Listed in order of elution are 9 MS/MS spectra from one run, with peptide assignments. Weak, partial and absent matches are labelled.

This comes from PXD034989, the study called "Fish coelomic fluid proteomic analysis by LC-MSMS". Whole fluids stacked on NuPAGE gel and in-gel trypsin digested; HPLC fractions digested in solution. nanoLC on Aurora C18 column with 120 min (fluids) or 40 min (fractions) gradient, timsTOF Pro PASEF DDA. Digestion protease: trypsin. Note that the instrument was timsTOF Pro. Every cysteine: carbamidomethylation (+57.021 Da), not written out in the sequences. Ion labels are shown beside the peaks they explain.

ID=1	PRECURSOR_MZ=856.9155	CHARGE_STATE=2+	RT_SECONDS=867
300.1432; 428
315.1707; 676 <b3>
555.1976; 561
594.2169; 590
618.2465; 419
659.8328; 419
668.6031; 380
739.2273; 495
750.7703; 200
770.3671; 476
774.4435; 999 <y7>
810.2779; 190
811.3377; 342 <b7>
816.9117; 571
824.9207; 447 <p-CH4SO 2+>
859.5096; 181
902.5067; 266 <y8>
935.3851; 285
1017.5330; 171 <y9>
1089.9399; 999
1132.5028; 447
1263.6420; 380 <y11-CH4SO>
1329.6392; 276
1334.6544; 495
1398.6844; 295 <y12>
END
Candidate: NSIAYM(ox)DQQSGNLKK [0.90]

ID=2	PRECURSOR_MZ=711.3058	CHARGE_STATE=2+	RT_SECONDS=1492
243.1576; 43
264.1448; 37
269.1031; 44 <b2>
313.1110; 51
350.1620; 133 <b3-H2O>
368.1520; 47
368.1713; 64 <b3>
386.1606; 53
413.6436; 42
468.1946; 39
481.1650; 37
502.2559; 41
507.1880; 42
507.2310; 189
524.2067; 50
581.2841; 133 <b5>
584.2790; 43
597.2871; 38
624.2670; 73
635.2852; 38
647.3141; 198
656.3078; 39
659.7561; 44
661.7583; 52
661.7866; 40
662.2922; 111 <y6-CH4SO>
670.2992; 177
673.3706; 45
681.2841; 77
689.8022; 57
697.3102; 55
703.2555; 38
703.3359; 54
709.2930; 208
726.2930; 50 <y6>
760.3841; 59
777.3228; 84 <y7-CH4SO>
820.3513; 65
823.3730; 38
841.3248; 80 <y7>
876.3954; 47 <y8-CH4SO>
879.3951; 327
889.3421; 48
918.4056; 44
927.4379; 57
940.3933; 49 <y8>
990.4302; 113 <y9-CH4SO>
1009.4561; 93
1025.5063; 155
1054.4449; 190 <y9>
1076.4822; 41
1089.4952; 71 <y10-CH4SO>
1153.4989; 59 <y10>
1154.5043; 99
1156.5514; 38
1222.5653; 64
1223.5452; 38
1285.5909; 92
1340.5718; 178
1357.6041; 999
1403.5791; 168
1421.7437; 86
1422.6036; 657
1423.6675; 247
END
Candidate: HMVNVDM(ox)MM(ox)GPK [0.35]; or HMVNVDMM(ox)M(ox)GPK [0.35]; or HMVNVDM(ox)M(ox)MGPK [0.20]

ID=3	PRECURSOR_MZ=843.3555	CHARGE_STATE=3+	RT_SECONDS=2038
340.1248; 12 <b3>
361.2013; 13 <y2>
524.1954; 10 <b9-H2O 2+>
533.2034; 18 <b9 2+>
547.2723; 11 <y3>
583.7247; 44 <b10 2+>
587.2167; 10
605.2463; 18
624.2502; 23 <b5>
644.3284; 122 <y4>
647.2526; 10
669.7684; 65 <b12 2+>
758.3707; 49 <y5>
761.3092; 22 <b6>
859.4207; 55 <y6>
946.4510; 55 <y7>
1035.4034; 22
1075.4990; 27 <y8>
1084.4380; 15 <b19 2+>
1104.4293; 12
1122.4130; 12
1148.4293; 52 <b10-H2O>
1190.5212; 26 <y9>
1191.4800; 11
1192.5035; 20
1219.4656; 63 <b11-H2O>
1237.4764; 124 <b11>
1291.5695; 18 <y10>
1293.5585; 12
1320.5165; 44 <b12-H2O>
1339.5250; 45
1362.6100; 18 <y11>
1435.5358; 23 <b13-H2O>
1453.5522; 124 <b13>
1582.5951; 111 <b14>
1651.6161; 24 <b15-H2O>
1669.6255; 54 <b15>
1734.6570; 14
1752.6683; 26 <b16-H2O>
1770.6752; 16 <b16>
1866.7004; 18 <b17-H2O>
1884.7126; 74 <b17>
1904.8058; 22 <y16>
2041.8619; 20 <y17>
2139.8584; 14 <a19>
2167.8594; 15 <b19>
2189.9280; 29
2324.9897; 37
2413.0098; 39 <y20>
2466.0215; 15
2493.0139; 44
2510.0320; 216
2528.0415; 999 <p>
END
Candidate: DSHFHHGSCTATDESTNPWWR [0.99]

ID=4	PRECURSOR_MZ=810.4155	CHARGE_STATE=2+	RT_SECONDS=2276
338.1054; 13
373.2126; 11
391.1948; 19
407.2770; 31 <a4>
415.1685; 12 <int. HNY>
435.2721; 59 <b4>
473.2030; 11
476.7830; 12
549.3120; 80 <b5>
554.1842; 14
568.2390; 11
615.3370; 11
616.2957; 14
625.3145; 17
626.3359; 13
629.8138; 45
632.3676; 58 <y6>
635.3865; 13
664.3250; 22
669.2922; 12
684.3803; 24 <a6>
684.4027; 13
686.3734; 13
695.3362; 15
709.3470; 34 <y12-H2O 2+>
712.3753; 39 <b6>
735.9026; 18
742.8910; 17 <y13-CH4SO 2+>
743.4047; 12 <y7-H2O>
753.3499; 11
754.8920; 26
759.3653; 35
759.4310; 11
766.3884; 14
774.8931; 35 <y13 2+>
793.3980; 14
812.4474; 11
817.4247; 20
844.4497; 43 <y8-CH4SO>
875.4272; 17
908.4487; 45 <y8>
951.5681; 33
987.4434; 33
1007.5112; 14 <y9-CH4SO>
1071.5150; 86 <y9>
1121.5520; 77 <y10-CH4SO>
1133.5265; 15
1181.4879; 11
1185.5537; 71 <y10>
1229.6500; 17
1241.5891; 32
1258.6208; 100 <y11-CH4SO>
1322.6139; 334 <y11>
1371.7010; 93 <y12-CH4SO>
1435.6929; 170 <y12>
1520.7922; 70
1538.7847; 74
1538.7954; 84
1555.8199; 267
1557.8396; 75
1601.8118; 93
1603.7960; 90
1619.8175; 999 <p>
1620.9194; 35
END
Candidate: AILHNYM(ox)EGSITVR [0.99]

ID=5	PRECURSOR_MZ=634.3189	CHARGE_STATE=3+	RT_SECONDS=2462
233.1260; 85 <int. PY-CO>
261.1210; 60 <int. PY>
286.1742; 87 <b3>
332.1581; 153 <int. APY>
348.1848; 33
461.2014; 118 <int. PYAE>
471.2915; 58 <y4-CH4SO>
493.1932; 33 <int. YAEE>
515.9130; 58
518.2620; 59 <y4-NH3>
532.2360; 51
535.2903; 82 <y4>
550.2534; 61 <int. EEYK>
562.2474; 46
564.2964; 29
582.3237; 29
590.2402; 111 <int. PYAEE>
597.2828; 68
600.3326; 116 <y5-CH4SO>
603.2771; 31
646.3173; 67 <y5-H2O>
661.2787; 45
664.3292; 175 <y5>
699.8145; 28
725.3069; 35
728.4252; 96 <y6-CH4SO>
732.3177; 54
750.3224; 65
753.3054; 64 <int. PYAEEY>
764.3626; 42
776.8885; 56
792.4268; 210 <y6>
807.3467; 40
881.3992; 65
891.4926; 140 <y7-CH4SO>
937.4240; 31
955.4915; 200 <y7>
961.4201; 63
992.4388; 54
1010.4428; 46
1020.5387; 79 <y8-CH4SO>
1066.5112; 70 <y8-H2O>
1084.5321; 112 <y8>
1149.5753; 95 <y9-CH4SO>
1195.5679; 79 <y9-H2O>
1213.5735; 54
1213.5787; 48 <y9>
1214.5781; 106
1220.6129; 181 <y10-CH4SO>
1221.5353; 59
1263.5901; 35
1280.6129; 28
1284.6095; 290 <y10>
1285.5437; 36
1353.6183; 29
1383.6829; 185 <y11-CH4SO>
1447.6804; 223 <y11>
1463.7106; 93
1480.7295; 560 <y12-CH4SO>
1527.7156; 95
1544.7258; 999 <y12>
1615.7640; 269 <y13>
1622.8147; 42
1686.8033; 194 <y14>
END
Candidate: TLAAPYAEEYKEQM(ox)IK [0.99]

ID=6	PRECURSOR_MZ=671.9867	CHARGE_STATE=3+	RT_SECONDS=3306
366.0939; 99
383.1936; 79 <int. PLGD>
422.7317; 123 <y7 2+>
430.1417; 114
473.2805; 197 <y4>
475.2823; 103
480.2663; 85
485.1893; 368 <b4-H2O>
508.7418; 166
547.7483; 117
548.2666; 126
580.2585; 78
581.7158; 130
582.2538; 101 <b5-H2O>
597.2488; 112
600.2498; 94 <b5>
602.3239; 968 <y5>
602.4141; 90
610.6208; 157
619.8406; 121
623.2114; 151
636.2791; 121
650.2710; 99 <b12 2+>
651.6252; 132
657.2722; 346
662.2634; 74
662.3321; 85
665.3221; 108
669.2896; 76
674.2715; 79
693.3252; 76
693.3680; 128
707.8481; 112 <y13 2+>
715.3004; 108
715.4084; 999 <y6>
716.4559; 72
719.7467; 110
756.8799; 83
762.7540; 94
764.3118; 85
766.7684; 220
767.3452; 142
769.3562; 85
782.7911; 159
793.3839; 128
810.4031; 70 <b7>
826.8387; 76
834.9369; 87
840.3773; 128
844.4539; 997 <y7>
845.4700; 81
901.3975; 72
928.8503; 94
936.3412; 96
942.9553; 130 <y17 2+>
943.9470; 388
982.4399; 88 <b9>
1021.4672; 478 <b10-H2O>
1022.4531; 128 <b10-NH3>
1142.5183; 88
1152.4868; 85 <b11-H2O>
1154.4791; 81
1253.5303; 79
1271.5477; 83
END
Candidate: ECGRPPLGDGMELEGLQR [0.90]

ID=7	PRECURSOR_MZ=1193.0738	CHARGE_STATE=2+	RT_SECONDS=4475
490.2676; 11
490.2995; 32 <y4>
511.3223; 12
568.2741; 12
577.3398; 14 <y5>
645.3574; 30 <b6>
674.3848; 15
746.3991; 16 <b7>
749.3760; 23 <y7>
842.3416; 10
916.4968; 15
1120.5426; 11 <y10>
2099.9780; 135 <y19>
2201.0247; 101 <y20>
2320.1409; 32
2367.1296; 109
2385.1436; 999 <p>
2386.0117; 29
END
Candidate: IATPVYTTEM(ox)AAELEGDSPVFK [0.90]

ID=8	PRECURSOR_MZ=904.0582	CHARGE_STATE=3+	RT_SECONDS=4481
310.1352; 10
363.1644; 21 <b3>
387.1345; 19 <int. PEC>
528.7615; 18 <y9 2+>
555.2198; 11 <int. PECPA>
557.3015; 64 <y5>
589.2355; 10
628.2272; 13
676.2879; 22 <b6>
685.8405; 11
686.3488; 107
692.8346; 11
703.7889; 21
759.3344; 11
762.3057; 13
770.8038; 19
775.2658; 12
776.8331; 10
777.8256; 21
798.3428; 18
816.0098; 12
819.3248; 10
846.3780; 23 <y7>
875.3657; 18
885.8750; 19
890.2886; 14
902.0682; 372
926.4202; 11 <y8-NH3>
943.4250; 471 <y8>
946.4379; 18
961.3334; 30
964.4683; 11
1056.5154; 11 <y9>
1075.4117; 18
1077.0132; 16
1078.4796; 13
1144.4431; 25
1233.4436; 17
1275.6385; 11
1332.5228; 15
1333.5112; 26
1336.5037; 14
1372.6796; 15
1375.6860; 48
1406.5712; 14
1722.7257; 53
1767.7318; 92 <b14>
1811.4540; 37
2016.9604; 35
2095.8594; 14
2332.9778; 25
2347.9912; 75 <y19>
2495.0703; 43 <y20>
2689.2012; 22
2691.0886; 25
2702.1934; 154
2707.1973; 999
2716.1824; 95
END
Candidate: SQFPESWM(ox)WEDTNLPECPAQNK [0.90]

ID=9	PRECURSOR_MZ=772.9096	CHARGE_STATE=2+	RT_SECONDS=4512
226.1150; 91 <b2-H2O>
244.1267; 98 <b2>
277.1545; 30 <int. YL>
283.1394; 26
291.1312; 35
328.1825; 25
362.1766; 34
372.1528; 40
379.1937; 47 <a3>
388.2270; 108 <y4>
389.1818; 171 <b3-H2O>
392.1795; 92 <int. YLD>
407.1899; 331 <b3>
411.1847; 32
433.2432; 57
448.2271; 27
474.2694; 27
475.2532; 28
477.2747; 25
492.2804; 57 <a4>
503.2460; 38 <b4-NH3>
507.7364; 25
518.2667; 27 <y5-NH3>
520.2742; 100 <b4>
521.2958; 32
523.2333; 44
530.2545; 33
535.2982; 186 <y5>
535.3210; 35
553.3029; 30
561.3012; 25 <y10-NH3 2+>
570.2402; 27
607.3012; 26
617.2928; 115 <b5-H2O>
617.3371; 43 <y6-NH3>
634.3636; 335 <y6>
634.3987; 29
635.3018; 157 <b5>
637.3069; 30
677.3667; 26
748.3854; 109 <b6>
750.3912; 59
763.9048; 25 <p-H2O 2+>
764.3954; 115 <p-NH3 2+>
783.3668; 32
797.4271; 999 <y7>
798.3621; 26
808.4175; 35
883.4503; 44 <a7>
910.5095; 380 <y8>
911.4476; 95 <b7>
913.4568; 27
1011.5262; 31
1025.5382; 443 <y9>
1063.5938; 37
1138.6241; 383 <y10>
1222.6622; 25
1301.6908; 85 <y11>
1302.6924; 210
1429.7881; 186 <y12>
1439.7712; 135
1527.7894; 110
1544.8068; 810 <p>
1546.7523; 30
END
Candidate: DKYLDIYVFGVGR [0.99]